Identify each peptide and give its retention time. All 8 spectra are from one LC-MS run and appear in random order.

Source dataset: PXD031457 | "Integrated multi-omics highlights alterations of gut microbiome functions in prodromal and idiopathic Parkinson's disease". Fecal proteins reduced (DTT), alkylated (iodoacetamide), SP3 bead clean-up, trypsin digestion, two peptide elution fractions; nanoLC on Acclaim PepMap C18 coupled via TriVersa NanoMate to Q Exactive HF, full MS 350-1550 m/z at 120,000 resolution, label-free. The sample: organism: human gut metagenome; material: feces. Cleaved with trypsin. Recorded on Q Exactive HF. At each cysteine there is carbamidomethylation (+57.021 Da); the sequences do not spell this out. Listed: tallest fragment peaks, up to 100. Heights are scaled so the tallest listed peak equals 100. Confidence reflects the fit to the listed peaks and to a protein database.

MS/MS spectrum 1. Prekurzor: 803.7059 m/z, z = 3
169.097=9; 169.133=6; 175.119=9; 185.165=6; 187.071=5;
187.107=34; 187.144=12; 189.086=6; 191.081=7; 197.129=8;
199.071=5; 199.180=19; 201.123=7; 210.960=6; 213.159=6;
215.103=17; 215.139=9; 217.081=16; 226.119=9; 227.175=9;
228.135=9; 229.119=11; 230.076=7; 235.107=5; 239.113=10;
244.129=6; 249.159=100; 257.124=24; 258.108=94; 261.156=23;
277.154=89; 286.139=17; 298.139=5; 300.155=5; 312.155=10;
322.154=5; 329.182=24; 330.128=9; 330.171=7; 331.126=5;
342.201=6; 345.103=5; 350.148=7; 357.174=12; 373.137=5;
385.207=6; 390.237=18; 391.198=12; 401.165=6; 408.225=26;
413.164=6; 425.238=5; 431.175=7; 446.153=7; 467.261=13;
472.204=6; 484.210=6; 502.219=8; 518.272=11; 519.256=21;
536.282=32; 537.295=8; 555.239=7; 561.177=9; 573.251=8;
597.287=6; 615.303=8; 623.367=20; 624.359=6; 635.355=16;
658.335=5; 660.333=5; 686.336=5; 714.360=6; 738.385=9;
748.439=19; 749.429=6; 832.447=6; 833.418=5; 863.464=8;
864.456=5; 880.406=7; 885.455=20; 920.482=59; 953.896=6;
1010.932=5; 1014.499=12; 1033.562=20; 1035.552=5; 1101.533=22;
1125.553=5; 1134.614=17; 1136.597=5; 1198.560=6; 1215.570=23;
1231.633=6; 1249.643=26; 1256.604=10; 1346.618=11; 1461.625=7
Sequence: LYLLDTDNDMNSEFDRPITH
Match probability: 99%
Peak assignments: 257.124: y2, 467.261: y4, 623.367: y5, 738.385: y6, 885.455: y7, 1014.499: y8, 1101.533: y9, 1215.570: y10, 1346.618: y11, 1461.625: y12, 953.896: y16 2+, 277.154: b2, 390.237: b3, 239.113: y2-H2O, 1198.560: y10-NH3, 249.159: a2, 331.126: int(TDN), 342.201: int(LLD), 345.103: int(DND), 446.153: int(DTDN)
RT: 95.9 min

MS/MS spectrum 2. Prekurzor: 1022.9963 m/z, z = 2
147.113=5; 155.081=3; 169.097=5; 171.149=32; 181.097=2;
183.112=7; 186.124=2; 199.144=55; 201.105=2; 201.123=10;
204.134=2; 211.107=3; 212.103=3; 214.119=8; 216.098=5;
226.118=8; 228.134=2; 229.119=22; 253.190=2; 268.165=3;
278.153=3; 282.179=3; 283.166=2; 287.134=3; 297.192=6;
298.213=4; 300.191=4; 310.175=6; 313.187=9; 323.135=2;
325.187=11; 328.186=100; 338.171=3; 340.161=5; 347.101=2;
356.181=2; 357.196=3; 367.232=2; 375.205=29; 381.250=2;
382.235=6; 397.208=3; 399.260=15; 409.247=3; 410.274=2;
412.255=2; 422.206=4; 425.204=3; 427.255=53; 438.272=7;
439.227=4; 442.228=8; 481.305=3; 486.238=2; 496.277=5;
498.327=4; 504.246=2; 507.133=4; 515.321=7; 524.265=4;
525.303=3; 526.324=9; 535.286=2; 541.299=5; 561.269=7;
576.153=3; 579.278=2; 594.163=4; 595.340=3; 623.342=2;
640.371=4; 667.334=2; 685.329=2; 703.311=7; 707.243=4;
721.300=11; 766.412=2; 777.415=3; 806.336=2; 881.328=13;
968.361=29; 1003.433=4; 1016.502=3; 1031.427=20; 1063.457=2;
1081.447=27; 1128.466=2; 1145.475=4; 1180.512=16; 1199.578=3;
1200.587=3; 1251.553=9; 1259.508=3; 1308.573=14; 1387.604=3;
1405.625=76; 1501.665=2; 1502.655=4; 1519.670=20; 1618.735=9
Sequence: VVEVVNPGAVLSCCGEPMK
Match probability: 99%
Peak assignments: 147.113: y1, 278.153: y2, 375.205: y3, 504.246: y4, 561.269: y5, 721.300: y6, 881.328: y7, 968.361: y8, 1081.447: y9, 1180.512: y10, 1251.553: y11, 1308.573: y12, 1405.625: y13, 703.311: y13 2+, 1519.670: y14, 1618.735: y15, 199.144: b2, 328.186: b3, 427.255: b4, 526.324: b5, 640.371: b6, 357.196: y3-H2O, 486.238: y4-H2O, 1387.604: y13-H2O, 1501.665: y14-H2O, 310.175: b3-H2O, 409.247: b4-H2O, 623.342: b6-NH3, 777.415: b8-NH3, 171.149: a2, 300.191: a3, 399.260: a4, 498.327: a5, 155.081: int(PG), 183.112: int(LS-H2O), 186.124: int(VN-CO), 201.123: int(LS), 211.107: int(VE-H2O), 212.103: int(NP), 214.119: int(VN), 226.118: int(PGA), 228.134: int(GAV), 229.119: int(VE), 313.187: int(VVN), 325.187: int(PGAV), 340.161: int(NPGA), 347.101: int(CGE), 438.272: int(PGAVL), 442.228: int(EVVN), 507.133: int(CCGE), 525.303: int(PGAVLS), 1502.655: y14-H2O isotope
RT: 89.0 min

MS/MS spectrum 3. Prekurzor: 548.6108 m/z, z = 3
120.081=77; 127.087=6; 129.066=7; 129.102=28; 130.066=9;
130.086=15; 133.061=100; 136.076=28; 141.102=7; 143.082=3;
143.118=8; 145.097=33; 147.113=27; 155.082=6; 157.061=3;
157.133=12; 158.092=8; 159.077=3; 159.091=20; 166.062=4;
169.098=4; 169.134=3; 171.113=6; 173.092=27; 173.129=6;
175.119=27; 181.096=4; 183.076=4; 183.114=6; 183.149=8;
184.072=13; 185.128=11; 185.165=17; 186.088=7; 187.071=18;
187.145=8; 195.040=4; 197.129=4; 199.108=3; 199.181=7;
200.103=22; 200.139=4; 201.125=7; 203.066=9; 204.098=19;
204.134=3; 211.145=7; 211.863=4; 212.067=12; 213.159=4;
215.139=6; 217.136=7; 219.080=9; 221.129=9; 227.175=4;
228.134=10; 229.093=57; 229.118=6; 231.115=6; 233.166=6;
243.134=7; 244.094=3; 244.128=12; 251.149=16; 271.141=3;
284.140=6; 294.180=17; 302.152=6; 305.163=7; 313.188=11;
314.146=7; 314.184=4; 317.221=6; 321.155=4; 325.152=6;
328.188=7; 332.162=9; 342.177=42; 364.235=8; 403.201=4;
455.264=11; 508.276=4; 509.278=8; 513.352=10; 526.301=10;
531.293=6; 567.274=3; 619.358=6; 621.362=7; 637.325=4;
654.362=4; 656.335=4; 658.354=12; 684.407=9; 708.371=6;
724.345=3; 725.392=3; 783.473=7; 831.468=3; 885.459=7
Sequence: NNILAQAGQSMLAQAN
Match probability: 99%
Peak assignments: 133.061: y1, 204.098: y2, 332.162: y3, 403.201: y4, 229.093: b2, 342.177: b3, 455.264: b4, 526.301: b5, 654.362: b6, 725.392: b7, 186.088: y2-H2O, 187.071: y2-NH3, 314.146: y3-H2O, 212.067: b2-NH3, 325.152: b3-NH3, 509.278: b5-NH3, 637.325: b6-NH3, 708.371: b7-NH3, 314.184: a3, 271.141: int(AQA), 313.188: int(LAQ)
RT: 93.8 min

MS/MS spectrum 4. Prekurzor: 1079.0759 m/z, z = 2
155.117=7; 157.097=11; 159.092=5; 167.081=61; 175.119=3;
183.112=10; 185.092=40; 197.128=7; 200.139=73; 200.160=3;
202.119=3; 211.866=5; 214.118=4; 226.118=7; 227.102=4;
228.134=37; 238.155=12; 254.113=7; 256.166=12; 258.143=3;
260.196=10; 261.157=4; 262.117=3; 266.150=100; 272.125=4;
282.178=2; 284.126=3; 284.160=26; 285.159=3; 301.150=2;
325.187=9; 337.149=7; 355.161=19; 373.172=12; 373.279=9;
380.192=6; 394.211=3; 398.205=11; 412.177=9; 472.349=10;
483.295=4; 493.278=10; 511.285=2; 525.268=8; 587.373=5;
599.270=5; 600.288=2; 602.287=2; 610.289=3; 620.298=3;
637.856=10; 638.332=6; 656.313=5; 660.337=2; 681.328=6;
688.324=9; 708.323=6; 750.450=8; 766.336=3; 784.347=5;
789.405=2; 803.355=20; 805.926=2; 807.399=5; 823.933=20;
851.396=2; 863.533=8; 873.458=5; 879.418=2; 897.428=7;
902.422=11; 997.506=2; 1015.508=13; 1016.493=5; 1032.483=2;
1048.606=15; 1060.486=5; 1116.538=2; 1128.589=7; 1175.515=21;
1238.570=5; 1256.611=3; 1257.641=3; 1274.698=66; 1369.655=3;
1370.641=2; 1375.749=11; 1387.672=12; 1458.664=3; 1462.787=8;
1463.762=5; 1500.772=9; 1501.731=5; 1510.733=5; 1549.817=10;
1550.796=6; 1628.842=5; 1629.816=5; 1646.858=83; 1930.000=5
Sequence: NIPSVPSSTPEGQLYDVLIK
Match probability: 99%
Peak assignments: 260.196: y2, 373.279: y3, 472.349: y4, 587.373: y5, 750.450: y6, 863.533: y7, 1048.606: y9, 1274.698: y11, 637.856: y11 2+, 1375.749: y12, 1462.787: y13, 1549.817: y14, 1646.858: y15, 823.933: y15 2+, 873.458: y16 2+, 1930.000: y18, 228.134: b2, 325.187: b3, 511.285: b5, 1628.842: y15-H2O, 1629.816: y15-NH3, 394.211: b4-H2O, 493.278: b5-H2O, 200.139: a2, 483.295: a5, 254.113: int(PSS-H2O), 266.150: int(PSV-H2O), 272.125: int(PSS), 284.126: int(PEG), 284.160: int(PSV), 373.172: int(PSST), 525.268: int(PEGQL), 599.270: int(PSSTPE), 688.324: int(PEGQLY)
RT: 111.2 min

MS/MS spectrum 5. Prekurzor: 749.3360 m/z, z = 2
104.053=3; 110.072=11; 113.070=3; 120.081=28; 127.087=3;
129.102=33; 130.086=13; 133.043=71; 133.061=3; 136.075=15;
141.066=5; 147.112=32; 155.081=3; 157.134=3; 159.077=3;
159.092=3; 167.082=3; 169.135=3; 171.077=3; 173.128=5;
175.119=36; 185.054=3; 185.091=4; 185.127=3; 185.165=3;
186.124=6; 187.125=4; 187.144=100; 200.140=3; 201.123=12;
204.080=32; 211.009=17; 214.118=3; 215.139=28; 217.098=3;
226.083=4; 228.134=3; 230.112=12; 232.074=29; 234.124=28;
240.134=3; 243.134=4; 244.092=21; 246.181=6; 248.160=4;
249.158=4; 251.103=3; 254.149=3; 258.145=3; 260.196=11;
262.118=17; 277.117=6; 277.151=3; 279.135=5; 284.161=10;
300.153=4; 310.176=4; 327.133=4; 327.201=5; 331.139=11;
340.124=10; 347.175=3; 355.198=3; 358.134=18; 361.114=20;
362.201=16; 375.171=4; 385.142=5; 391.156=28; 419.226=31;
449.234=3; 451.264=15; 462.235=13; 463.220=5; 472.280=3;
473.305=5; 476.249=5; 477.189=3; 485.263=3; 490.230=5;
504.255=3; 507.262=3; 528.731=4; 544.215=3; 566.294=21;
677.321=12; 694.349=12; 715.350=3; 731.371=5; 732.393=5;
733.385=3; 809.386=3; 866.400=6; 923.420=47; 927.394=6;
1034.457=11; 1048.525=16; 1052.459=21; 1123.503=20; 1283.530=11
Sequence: TLCAEGGDQFGGGTK
Match probability: 99%
Peak assignments: 147.112: y1, 248.160: y2, 362.201: y4, 419.226: y5, 566.294: y6, 694.349: y7, 809.386: y8, 866.400: y9, 923.420: y10, 1052.459: y11, 1123.503: y12, 1283.530: y13, 215.139: b2, 375.171: b3, 129.102: y1-H2O, 130.086: y1-NH3, 677.321: y7-NH3, 1034.457: y11-H2O, 187.144: a2, 347.175: a3, 226.083: int(EGG-H2O), 244.092: int(EGG), 262.118: int(FGG), 358.134: int(GGDQ), 361.114: int(CAE), 120.081: immonium F, 133.043: immonium C(cam)
RT: 43.1 min

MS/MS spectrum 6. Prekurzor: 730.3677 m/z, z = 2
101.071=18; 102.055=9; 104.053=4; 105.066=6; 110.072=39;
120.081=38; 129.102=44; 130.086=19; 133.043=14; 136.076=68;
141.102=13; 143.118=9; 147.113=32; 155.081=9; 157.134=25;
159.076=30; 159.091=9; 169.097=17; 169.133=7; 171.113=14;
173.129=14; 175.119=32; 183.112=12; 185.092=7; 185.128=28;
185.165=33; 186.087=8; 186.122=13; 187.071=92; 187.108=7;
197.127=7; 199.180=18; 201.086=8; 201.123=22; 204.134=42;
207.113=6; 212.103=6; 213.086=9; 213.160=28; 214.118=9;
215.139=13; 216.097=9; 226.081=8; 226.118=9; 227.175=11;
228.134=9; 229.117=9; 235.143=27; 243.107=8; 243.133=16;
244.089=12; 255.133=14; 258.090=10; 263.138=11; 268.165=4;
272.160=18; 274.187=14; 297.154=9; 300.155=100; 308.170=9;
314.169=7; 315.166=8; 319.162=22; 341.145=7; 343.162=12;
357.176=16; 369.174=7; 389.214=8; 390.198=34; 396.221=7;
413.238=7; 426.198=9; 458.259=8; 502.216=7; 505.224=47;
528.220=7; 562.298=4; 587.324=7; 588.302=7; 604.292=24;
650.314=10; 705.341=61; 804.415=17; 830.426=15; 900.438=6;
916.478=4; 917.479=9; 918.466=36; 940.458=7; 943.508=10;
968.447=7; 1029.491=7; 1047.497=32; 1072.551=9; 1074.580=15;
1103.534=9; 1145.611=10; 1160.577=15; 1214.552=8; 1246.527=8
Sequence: DALLENVTVDADGK
Match probability: 85%
Peak assignments: 147.113: y1, 204.134: y2, 319.162: y3, 390.198: y4, 505.224: y5, 604.292: y6, 705.341: y7, 804.415: y8, 1047.497: y10, 1160.577: y11, 187.071: b2, 300.155: b3, 413.238: b4, 129.102: y1-H2O, 130.086: y1-NH3, 186.122: y2-H2O, 187.108: y2-NH3, 900.438: y9-H2O, 1029.491: y10-H2O, 159.076: a2, 272.160: a3, 297.154: int(NVT-H2O), 315.166: int(NVT), 343.162: int(ENV), 357.176: int(LEN), 102.055: immonium E
RT: 72.8 min

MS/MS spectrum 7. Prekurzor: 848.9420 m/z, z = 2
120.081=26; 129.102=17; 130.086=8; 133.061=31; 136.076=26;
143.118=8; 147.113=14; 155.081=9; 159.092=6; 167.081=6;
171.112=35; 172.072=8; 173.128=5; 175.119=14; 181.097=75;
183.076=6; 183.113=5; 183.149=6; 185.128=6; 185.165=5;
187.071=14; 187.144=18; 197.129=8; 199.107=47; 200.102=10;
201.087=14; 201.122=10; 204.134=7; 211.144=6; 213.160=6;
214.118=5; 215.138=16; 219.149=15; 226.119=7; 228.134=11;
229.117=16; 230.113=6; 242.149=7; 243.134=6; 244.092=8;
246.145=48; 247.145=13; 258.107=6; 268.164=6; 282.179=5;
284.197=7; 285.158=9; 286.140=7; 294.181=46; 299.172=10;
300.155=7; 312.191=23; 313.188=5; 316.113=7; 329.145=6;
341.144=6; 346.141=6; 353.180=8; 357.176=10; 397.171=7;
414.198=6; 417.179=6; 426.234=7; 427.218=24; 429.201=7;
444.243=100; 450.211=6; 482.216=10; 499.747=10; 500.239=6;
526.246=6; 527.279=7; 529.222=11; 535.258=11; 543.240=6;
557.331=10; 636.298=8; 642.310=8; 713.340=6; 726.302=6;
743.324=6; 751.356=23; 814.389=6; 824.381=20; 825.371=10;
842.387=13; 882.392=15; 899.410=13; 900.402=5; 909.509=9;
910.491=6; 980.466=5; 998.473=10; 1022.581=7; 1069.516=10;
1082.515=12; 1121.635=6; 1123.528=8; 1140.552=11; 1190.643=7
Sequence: EALGEENVGVAALPTIN
Match probability: 99%
Peak assignments: 133.061: y1, 246.145: y2, 444.243: y4, 557.331: y5, 201.087: b2, 500.239: b5, 743.324: b7, 842.387: b8, 899.410: b9, 998.473: b10, 1069.516: b11, 1140.552: b12, 228.134: y2-H2O, 229.117: y2-NH3, 426.234: y4-H2O, 427.218: y4-NH3, 183.076: b2-H2O, 353.180: b4-H2O, 824.381: b8-H2O, 825.371: b8-NH3, 882.392: b9-NH3, 980.466: b10-H2O, 1123.528: b12-NH3, 814.389: a8, 242.149: int(ALG), 282.179: int(ALP), 294.181: int(LPT-H2O), 299.172: int(GVAA), 300.155: int(LGE), 312.191: int(LPT), 316.113: int(GEE), 429.201: int(LGEE)
RT: 93.0 min

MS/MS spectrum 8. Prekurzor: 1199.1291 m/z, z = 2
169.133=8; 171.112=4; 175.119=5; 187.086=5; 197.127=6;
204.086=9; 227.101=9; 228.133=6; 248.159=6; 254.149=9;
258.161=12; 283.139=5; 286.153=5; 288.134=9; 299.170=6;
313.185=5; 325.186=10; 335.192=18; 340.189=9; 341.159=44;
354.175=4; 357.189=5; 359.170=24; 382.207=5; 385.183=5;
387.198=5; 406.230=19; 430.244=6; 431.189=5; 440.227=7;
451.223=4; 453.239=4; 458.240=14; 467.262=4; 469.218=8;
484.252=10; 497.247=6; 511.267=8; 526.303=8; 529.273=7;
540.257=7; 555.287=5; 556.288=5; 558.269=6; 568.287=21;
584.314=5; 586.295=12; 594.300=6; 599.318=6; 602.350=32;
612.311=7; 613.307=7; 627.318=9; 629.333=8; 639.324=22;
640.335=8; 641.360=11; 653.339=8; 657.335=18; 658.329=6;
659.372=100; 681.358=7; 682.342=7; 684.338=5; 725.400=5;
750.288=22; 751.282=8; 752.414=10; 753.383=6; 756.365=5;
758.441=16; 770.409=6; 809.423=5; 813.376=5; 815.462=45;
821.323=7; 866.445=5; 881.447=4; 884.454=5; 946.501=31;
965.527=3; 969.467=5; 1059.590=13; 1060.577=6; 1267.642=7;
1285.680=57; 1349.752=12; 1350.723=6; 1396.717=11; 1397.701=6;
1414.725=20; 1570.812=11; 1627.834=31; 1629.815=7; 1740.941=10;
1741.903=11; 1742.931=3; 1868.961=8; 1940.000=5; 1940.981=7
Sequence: ATWVAGALGGVEPEIMGVGPVASTK
Match probability: 99%
Peak assignments: 248.159: y2, 335.192: y3, 406.230: y4, 602.350: y6, 659.372: y7, 758.441: y8, 815.462: y9, 946.501: y10, 1059.590: y11, 1285.680: y13, 1414.725: y14, 1570.812: y16, 1627.834: y17, 1740.941: y18, 1868.961: y20, 1940.000: y21, 359.170: b3, 458.240: b4, 529.273: b5, 586.295: b6, 657.335: b7, 770.409: b8, 884.454: b10, 641.360: y7-H2O, 1396.717: y14-H2O, 1397.701: y14-NH3, 341.159: b3-H2O, 440.227: b4-H2O, 511.267: b5-H2O, 568.287: b6-H2O, 639.324: b7-H2O, 752.414: b8-H2O, 809.423: b9-H2O, 866.445: b10-H2O, 965.527: b11-H2O, 430.244: a4, 169.133: int(PV-CO), 171.112: int(VA), 197.127: int(PV), 227.101: int(EP), 228.133: int(VAG), 254.149: int(VGP), 258.161: int(WV-CO), 286.153: int(WV), 288.134: int(TW), 299.170: int(VAGA), 313.185: int(AGAL), 325.186: int(GPVA), 340.189: int(PEI), 357.189: int(WVA), 627.318: int(PEIMGV)
RT: 112.9 min